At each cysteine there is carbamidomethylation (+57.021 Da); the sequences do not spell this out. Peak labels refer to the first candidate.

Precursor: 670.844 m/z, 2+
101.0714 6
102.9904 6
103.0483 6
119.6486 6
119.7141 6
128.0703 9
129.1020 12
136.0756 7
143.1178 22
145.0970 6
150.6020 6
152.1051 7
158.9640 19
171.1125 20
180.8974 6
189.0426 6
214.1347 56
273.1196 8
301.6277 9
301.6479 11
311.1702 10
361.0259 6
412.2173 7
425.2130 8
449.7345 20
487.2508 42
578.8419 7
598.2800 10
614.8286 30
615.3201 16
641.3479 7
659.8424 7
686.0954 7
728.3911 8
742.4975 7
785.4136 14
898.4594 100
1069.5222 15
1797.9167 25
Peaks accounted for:
y9: 898.4594
y5: 487.2508
a2: 143.1178
y9++: 449.7345
b2: 171.1125
y11: 1069.5222
y8: 785.4136
y1-H2O: 129.1020
y6-NH3: 598.2800
b4-H2O: 311.1702
b5-H2O: 425.2130
y7: 728.3911
internal-TGN: 273.1196
y4-H2O: 412.2173
imm. Q: 101.0714
Plausible peptides:
- GLTGNP[Oxidation]GIQGPEGK | 0.90
Mods: oxidation on P6; Elemental formula: C56H93N17O21; Calculated monoisotopic mass: 1339.6732 Da; Matched intensity: 52%; Bond coverage: 6 of 13; Order taken from the database: G1-L2, G4-N5, I8-Q9, G10-K14

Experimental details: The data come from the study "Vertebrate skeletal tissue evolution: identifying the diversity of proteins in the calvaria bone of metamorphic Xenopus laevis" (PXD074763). Material from Xenopus laevis was analysed. Conditions of this sample: material: calvaria bone (frontoparietal); time: stage NF60 (metamorphic tadpole). enzyme=trypsin. Tandem mass spectra were obtained on Q Exactive HF-X. Note that fragments of known charge are reported as if singly charged.